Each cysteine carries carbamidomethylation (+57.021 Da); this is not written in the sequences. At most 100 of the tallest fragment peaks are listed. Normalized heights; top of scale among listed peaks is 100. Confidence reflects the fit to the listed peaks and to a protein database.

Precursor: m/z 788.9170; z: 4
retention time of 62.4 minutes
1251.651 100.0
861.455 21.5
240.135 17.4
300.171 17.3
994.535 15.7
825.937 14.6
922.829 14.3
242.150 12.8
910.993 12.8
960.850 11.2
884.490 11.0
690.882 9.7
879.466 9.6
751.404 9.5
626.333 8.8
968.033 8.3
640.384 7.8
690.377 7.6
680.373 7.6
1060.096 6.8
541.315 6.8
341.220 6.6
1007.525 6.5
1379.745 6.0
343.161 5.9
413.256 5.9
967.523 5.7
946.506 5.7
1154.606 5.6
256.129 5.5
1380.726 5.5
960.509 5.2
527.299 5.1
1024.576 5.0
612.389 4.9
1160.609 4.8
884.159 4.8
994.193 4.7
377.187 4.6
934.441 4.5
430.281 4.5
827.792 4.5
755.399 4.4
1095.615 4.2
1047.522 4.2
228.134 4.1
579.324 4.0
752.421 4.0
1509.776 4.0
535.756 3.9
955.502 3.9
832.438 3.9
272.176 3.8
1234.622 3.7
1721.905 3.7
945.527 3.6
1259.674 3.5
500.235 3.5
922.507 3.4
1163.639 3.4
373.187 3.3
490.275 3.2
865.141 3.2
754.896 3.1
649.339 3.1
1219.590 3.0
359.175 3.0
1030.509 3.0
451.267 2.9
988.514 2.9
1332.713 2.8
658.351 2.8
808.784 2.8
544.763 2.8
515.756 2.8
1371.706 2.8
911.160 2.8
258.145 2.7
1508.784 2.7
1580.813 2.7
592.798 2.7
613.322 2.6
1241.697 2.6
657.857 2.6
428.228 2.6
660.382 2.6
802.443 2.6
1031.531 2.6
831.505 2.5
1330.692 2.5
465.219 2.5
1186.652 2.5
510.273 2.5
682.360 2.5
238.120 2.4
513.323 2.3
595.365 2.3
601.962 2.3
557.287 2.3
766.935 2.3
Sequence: ATTNDGLGPHAALLVAAAEKPFQQATQYIR
Est. probability: 99%
Alternative assignments: none
Calculated monoisotopic mass: 3151.6414 Da
Matched intensity: 63%
Bonds covered: 20 of 29
Source protein: alcohol dehydrogenase (FUG_LOCUS474722, A0A2H3HJW1)
Residues the ladder does not order: A1-T2, L7-P9, H10-L13, Y28-R30
Fragment ions: y3 = 451.267 | y4 = 579.324 | y5 = 680.373 | y6 = 751.404 | y7 = 879.466 | y8 = 1007.525 | y9 = 1154.606 | y10 = 1251.651 | y10++ = 626.333 | y11 = 1379.745 | y11++ = 690.377 | y12 = 1508.784 | y12++ = 754.896 | y14++ = 825.937 | y15 = 1721.905 | y15++ = 861.455 | y16++ = 910.993 | y17++ = 967.523 | y21++ = 1163.639 | y24+++ = 865.141 | y25+++ = 884.159 | y26+++ = 922.507 | y27+++ = 960.509 | y28+++ = 994.193 | b13 = 1219.590 | b14 = 1332.713 | y10-NH3 = 1234.622 | b3-H2O = 256.129 | b12-H2O++ = 544.763 | internal GLG = 228.134 | internal EK-H2O = 240.135 | internal VAA = 242.150 | internal EK = 258.145 | internal DGLG = 343.161 | internal PFQ = 373.187 | internal PHAAL = 490.275 | y11++ isotope = 690.882 | y12++ isotope = 755.399 | y25+++ isotope = 884.490 | y27+++ isotope = 960.850 | y17++ isotope = 968.033 | y28+++ isotope = 994.535 | y12 isotope = 1509.776

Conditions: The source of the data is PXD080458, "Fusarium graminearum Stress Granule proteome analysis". Biological source: Fusarium graminearum. The study characterises heat shock-induced stress granule-like structures in the wheat pathogen Fusarium graminearum, using purification followed by RNA-seq and proteomics. Proteins in the stress granule-enriched fraction were compared with whole-cell lysate under heat shock to find putative stress granule components, such as the mRNA export factor FgYra1. Sample conditions: extract: stress granule-enriched fraction. Cleavage enzyme: trypsin. MS instrument: Q Exactive.